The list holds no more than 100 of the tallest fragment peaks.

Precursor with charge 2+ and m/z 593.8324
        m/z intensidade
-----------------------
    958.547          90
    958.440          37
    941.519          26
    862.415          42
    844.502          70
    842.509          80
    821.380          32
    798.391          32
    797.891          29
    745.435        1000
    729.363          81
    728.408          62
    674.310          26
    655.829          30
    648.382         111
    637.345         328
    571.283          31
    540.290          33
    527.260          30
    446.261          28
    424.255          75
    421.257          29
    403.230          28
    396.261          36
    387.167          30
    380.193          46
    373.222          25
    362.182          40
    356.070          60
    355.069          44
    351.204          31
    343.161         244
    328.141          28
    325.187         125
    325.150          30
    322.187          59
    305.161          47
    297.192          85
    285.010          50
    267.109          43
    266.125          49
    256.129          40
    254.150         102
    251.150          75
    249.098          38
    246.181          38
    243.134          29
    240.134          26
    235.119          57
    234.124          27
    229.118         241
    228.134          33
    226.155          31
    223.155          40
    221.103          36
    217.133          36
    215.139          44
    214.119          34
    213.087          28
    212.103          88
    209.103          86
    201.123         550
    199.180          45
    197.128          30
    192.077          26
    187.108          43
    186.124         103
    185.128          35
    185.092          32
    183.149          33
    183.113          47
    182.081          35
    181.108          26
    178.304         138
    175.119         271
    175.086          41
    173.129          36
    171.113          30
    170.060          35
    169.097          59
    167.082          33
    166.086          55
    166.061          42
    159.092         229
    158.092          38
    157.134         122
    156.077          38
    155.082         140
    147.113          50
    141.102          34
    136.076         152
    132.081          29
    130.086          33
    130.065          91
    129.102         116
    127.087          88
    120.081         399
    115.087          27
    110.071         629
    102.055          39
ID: DINVPGGIVFR
Est. probability: 99%
Elemental formula: C54H87N15O15
Precursor error: -0.3 ppm
Bonds covered: 7 of 10
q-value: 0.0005
Neutral mass: 1185.650 Da
Residues the ladder does not order: D1-I2, G6-I8
Annotation:
- 745.44: y7
- 201.12: a2
- 120.08: F immonium
- 175.12: y1
- 343.16: b3
- 229.12: b2
- 325.19: internal PGGI
- 648.38: y6
- 254.15: internal VPG
- 958.55: y9
- 212.10: internal PGG
- 424.26: internal INVP
- 844.50: y8
- 728.41: y7-NH3
- 322.19: y2
- 305.16: y2-NH3
- 158.09: y1-NH3
- 228.13: internal GGI
- 325.15: b3-H2O
- 421.26: y3
- 941.52: y9-NH3
- 373.22: y7++

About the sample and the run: Sample species: Scylla paramamosain. Digestion protease: trypsin. Instrument and fragmentation method: Orbitrap Fusion Lumos, HCD.